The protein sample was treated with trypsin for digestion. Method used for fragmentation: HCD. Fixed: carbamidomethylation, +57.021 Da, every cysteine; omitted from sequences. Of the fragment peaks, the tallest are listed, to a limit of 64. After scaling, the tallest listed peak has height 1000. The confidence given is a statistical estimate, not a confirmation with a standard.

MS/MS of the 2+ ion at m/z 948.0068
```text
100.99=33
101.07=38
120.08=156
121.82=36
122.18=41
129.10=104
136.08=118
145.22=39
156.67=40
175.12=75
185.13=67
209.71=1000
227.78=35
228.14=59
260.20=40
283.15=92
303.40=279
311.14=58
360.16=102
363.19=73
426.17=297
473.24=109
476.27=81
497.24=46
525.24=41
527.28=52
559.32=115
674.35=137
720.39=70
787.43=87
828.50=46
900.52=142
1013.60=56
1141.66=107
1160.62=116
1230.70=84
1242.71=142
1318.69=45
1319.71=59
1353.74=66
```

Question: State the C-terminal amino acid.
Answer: Lysine (K)

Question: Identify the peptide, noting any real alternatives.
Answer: FYDVQTGAILIDGQNIK
Estimated probability: 99%
Alternatives: none found

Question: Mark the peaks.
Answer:
426.17: b3+
120.08: imm. F
1242.71: y12+
900.52: y8+
674.35: y6+
136.08: imm. Y
559.32: y5+
1141.66: y11+
129.10: y1-H2O+
283.15: a2+
787.43: y7+
1353.74: y13-NH3+
311.14: b2+
1013.60: y9+
497.24: a4+
525.24: b4+
260.20: y2+
101.07: imm. Q

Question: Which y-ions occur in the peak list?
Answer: y2, y5, y6, y7, y8, y9, y11 and y12.

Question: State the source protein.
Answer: ATP-binding cassette sub-family B member 6 (Hmt-1, Q9VF20), residues 625 to 641.

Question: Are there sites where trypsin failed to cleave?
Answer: Count: 0.